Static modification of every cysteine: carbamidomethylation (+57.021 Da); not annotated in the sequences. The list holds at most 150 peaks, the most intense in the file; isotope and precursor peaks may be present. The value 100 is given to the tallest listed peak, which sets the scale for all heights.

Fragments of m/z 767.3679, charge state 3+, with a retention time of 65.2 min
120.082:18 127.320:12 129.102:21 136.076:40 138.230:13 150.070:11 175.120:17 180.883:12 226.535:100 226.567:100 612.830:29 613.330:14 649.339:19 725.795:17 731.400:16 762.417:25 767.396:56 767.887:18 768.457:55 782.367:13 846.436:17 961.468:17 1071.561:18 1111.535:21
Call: YRVETLYEGPMDDESAVGIR [strong]
Theoretical neutral mass: 2299.0791 Da | Precursor mass error: +1.2 ppm | Intensity explained: 25% | Cleavages seen: 7 of 19 | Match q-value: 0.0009 | From protein: Elongation factor 2 (FOMPIDRAFT_1023239, S8E972) | Position in protein: 351-370 | Neutral mass: 2299.082 Da
Peaks accounted for: 175.120 y(1)+; 731.400 y(7)+; 846.436 y(8)+; 961.468 y(9)+; 649.339 b(5)+; 762.417 b(6)+; 1111.535 b(9)+; 136.076 Imm-Y

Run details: Species sampled: Fomitopsis pinicola. Protease used: trypsin. Instrument: Orbitrap Exploris 480.